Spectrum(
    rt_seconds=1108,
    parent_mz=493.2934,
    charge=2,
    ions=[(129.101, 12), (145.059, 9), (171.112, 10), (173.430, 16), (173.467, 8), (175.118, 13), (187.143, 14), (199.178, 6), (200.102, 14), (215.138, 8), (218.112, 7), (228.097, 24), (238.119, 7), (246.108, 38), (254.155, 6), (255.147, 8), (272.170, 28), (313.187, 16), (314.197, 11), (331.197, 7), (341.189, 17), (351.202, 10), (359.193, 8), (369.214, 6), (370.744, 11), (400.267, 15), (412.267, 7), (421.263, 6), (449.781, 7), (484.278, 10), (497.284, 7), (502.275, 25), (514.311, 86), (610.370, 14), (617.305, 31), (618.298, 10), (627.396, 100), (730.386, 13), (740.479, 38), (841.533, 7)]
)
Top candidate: SGTLLNKPR 0.99
Modifications: none; Theoretical neutral mass: 984.5716 Da; Backbone bonds with an ion: 8 of 8; Protein: Cell shape-determining protein MreB (ppx, D5RDX3); Species: Fusobacterium nucleatum; Observed mass: 984.572 Da; Residues whose order the peaks leave open: none
Fragment ions: 627.40 y5, 514.31 y4, 246.11 b3, 740.48 y6, 272.17 y2, 228.10 b3-H2O, 400.27 y3, 187.14 internal-TL-CO, 610.37 y5-NH3, 175.12 y1, 370.74 y6²⁺, 314.20 y5²⁺, 484.28 precursor-H2O²⁺, 145.06 b2, 215.14 internal-TL, 255.15 y2-NH3, 359.19 b4, 497.28 y4-NH3, 218.11 a3, 841.53 y7, 412.27 y7-H2O²⁺, 449.78 y8²⁺, 331.20 a4, 421.26 y7²⁺

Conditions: This one is from Fusobacterium nucleatum subsp. nucleatum ATCC 23726. The sample: strain: ATCC 23726. The digesting enzyme was trypsin. Fragmentation: HCD; instrument: Orbitrap Fusion.